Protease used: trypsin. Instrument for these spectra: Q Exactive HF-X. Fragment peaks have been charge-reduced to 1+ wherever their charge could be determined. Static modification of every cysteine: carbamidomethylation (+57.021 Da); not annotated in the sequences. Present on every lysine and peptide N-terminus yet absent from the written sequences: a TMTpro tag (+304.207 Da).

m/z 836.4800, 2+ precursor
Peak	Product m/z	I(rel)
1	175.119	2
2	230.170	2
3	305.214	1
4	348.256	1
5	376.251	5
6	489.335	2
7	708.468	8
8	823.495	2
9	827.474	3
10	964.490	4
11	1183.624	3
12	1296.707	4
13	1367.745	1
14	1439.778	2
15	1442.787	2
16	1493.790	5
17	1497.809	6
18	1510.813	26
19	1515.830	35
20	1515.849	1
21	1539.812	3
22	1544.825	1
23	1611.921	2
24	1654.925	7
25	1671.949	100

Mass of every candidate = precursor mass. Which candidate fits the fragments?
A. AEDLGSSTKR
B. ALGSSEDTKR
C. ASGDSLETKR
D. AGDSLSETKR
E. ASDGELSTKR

Selected: B, ALGSSEDTKR. Series b and y, matched ions: 5 for A, 8 for B, 5 for C, 5 for D and 5 for E.

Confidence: 99%
Peak assignments: prec+ (1671.949); y3+ (708.468); b1+ (376.251); b7+ (964.490); y9+ (1296.707); y8+ (1183.624); prec-H2O++ (827.474); y1+ (175.119); b2+ (489.335); y4+ (823.495); a1+ (348.256); whole tag (305.214)